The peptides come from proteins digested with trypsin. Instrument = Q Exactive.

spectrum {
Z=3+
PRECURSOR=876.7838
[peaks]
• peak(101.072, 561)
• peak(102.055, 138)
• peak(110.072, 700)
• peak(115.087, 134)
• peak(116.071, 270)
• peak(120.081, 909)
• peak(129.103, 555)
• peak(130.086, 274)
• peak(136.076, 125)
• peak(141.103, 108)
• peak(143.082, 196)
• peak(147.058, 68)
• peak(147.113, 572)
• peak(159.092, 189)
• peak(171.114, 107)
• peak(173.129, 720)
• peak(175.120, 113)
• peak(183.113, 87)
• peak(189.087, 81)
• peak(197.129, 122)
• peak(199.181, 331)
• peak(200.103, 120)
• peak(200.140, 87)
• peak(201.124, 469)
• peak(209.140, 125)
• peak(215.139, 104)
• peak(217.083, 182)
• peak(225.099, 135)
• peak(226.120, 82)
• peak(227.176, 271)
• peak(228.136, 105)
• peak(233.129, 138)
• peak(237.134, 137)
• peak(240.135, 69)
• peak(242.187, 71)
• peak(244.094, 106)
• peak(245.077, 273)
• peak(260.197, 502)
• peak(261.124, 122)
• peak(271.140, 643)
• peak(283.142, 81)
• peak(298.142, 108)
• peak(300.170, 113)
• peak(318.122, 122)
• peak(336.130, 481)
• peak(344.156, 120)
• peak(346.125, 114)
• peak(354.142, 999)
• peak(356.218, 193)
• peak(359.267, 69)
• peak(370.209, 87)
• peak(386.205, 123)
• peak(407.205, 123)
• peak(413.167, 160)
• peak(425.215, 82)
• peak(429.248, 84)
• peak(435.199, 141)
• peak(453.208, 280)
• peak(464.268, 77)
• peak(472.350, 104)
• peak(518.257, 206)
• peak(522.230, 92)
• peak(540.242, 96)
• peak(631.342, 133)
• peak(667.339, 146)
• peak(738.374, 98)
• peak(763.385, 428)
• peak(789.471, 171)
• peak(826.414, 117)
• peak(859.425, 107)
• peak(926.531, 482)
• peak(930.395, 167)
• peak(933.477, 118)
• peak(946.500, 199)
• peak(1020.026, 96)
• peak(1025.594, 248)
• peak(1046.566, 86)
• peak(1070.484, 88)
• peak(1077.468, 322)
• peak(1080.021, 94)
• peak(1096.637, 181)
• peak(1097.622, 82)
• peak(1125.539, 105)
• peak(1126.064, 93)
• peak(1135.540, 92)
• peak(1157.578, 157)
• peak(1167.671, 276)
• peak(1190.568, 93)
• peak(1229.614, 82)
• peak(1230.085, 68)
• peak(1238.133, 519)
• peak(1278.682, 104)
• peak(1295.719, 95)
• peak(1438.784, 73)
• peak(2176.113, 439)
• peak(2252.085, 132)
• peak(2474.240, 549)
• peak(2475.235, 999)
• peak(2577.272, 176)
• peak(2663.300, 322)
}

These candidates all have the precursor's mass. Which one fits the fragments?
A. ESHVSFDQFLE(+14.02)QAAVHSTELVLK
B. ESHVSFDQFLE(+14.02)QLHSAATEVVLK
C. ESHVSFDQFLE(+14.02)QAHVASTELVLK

Answer: A (ESHVSFDQFLE(+14.02)QAAVHSTELVLK). In terms of matched b and y ions, the counts are 21 for A, 16 for B and 19 for C.

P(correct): 90%
Annotated peaks: {"147.113": "y(1)", "260.197": "y(2)", "359.267": "y(3)", "472.350": "y(4)", "789.471": "y(7)", "926.531": "y(8)", "1025.594": "y(9)", "1096.637": "y(10)", "1167.671": "y(11)", "1295.719": "y(12)", "1438.784": "y(13)", "2176.113": "y(19)", "217.083": "b(2)", "354.142": "b(3)", "453.208": "b(4)", "540.242": "b(5)", "344.156": "b(6) 2+", "930.395": "b(8)", "1077.468": "b(9)", "1190.568": "b(10)", "1135.540": "b(20) 2+", "129.103": "y(1)-H2O", "130.086": "y(1)-NH3", "242.187": "y(2)-H2O", "336.130": "b(3)-H2O", "435.199": "b(4)-H2O", "522.230": "b(5)-H2O", "1070.484": "b(19)-NH3 2+", "2252.085": "b(20)-H2O", "102.055": "a(1)", "189.087": "a(2)", "425.215": "a(4)", "271.140": "internal-QAA", "370.209": "internal-QAAV", "101.072": "Imm-Q", "110.072": "Imm-H", "120.081": "Imm-F"}